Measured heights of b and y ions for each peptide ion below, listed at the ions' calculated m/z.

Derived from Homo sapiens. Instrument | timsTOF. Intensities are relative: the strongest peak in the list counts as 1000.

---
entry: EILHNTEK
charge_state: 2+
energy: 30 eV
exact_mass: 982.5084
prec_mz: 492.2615
ions:
  - [741.389, 1000, "y6"]
  - [491.246, 659, "y4"]
  - [276.155, 309, "y2"]
  - [708.367, 299, "b6"]
  - [377.203, 226, "y3"]
  - [356.218, 190, "b3"]
  - [628.305, 188, "y5"]
  - [493.277, 168, "b4"]
  - [854.473, 166, "y7"]
  - [243.134, 156, "b2"]
  - [607.320, 136, "b5"]
  - [837.410, 118, "b7"]

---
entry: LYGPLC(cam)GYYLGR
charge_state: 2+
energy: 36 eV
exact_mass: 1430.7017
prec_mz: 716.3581
ions:
  - [431.229, 1000, "b4"]
  - [704.344, 741, "b6"]
  - [345.224, 698, "y3"]
  - [232.140, 672, "y2"]
  - [508.288, 646, "y4"]
  - [671.351, 612, "y5"]
  - [728.373, 604, "y6"]
  - [1001.487, 543, "y8"]
  - [1098.540, 483, "y9"]
  - [544.313, 466, "b5"]
  - [888.403, 466, "y7"]
  - [1155.562, 388, "y10"]
  - [334.176, 379, "b3"]
  - [761.365, 354, "b7"]

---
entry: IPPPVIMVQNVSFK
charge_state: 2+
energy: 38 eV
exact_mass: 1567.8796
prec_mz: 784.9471
ions:
  - [617.402, 1000, "b6"]
  - [294.181, 984, "y2"]
  - [748.443, 808, "b7"]
  - [1065.576, 808, "y9"]
  - [504.318, 760, "b5"]
  - [1358.750, 680, "y12"]
  - [1275.713, 600, "b12"]
  - [1261.697, 568, "y11"]
  - [480.282, 512, "y4"]
  - [952.492, 448, "y8"]
  - [594.325, 432, "y5"]
  - [722.383, 368, "y6"]
  - [821.452, 352, "y7"]
  - [1188.681, 320, "b11"]

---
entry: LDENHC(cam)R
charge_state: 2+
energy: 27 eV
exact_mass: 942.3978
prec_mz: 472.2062
ions:
  - [715.294, 1000, "y5"]
  - [830.321, 770, "y6"]
  - [472.209, 526, "y3"]
  - [335.150, 509, "y2"]
  - [472.204, 478, "b4"]

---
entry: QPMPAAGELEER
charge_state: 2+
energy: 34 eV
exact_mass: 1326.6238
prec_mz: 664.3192
ions:
  - [971.479, 1000, "y9"]
  - [433.204, 394, "y3"]
  - [732.352, 394, "y6"]
  - [803.389, 385, "y7"]
  - [226.119, 313, "b2"]
  - [546.288, 304, "y4"]
  - [304.162, 299, "y2"]
  - [1153.519, 266, "b11"]
  - [874.427, 257, "y8"]
  - [675.331, 161, "y5"]
  - [357.159, 149, "b3"]
  - [1102.520, 116, "y10"]

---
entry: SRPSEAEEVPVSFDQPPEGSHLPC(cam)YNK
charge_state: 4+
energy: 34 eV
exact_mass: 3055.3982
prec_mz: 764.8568
ions:
  - [985.458, 1000, "b9"]
  - [938.420, 845, "y16++"]
  - [541.759, 781, "b10++"]
  - [466.226, 539, "y7++"]
  - [443.699, 525, "b8++"]
  - [1036.481, 470, "y18++"]
  - [829.886, 466, "b15++"]
  - [628.305, 452, "b6"]
  - [757.348, 411, "b7"]
  - [794.387, 411, "y6"]
  - [886.390, 365, "b8"]
  - [821.370, 338, "y14++"]
  - [681.302, 297, "y5"]
  - [651.301, 292, "y11++"]
  - [699.827, 292, "y12++"]
  - [493.233, 269, "b9++"]
  - [557.268, 269, "b5"]
  - [244.140, 247, "b2"]
  - [894.904, 237, "y15++"]
  - [765.857, 205, "b14++"]
  - [1075.499, 187, "y9"]
  - [1398.632, 187, "b25++"]
  - [1181.580, 155, "b11"]

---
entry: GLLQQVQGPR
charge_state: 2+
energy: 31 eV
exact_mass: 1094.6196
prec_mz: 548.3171
ions:
  - [684.379, 1000, "y6"]
  - [812.437, 794, "y7"]
  - [457.252, 777, "y4"]
  - [556.320, 521, "y5"]
  - [284.197, 281, "b3"]
  - [925.521, 264, "y8"]
  - [639.382, 238, "b6"]
  - [329.193, 223, "y3"]
  - [272.172, 219, "y2"]
  - [540.314, 185, "b5"]
  - [412.255, 174, "b4"]
  - [767.441, 170, "b7"]
  - [824.462, 101, "b8"]

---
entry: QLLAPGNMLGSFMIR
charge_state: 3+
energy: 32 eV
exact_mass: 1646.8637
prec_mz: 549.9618
ions:
  - [710.365, 1000, "y6"]
  - [355.234, 576, "b3"]
  - [611.807, 370, "y11++"]
  - [426.271, 346, "b4"]
  - [823.449, 298, "y7"]
  - [653.344, 290, "y5"]
  - [566.312, 287, "y4"]
  - [580.345, 279, "b6"]
  - [694.388, 209, "b7"]
  - [954.490, 193, "y8"]
  - [419.243, 188, "y3"]
  - [1125.554, 147, "y10"]
  - [825.429, 142, "b8"]

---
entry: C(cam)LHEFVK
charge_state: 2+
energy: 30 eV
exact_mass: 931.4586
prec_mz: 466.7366
ions:
  - [687.292, 1000, "b5"]
  - [659.351, 713, "y5"]
  - [540.224, 657, "b4"]
  - [522.292, 518, "y4"]
  - [772.435, 491, "y6"]
  - [411.181, 274, "b3"]
  - [786.360, 135, "b6"]

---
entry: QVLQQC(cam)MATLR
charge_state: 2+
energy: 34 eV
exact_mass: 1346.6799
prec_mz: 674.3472
ions:
  - [341.218, 1000, "b3"]
  - [389.251, 940, "y3"]
  - [751.359, 760, "y6"]
  - [469.277, 750, "b4"]
  - [591.328, 580, "y5"]
  - [879.418, 480, "y7"]
  - [1120.560, 340, "y9"]
  - [1007.476, 300, "y8"]

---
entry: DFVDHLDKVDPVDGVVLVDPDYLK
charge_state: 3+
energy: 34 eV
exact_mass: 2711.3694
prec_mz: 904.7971
ions:
  - [875.936, 1000, "b16++"]
  - [982.012, 711, "b18++"]
  - [764.917, 540, "y14++"]
  - [1283.639, 507, "b23++"]
  - [535.269, 467, "b9++"]
  - [592.783, 456, "b10++"]
  - [635.340, 423, "y5"]
  - [748.357, 413, "b13++"]
  - [826.402, 413, "b15++"]
  - [727.341, 399, "b6"]
  - [962.519, 393, "y8"]
  - [690.843, 349, "b12++"]
  - [993.525, 349, "y18++"]
  - [260.197, 325, "y2"]
  - [614.257, 322, "b5"]
  - [936.012, 309, "y17++"]
  - [362.171, 295, "b3"]
  - [1061.588, 295, "y9"]
  - [1145.566, 295, "b21++"]
  - [822.430, 282, "y15++"]
  - [1039.526, 272, "b19++"]
  - [641.309, 258, "b11++"]
  - [1069.531, 248, "b9"]
  - [423.260, 245, "y3"]
  - [1050.067, 238, "y19++"]
  - [1176.110, 238, "y21++"]
  - [1217.678, 218, "y11"]
  - [776.868, 208, "b14++"]
  - [970.463, 208, "b8"]
  - [932.478, 191, "b17++"]
  - [1160.656, 185, "y10"]
  - [750.367, 174, "y6"]
  - [849.435, 168, "y7"]
  - [1184.558, 138, "b10"]
  - [538.287, 134, "y4"]
  - [1332.705, 117, "y12"]
  - [477.198, 114, "b4"]
  - [1118.597, 111, "y20++"]
  - [1225.644, 97, "y22++"]

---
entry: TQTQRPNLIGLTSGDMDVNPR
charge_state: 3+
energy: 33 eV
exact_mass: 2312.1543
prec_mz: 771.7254
ions:
  - [555.307, 1000, "b10++"]
  - [546.243, 707, "y10++"]
  - [495.719, 635, "y9++"]
  - [990.431, 622, "y9"]
  - [857.433, 595, "b16++"]
  - [734.399, 554, "b14++"]
  - [662.373, 536, "b12++"]
  - [526.796, 518, "b9++"]
  - [272.172, 500, "y2"]
  - [602.785, 500, "y11++"]
  - [331.161, 487, "b3"]
  - [615.321, 487, "b5"]
  - [470.254, 441, "b8++"]
  - [611.849, 428, "b11++"]
  - [826.417, 428, "b7"]
  - [731.350, 410, "y6"]
  - [939.501, 406, "b8"]
  - [631.296, 396, "y12++"]
  - [846.377, 396, "y7"]
  - [927.978, 347, "y17++"]
  - [1042.531, 333, "y19++"]
  - [485.283, 311, "y4"]
  - [903.399, 297, "y8"]
  - [1052.585, 261, "b9"]
  - [1109.606, 252, "b10"]
  - [600.310, 243, "y5"]
  - [386.215, 234, "y3"]
  - [1374.668, 234, "y13"]
  - [1091.479, 207, "y10"]
  - [1261.584, 180, "y12"]
  - [1323.738, 162, "b12"]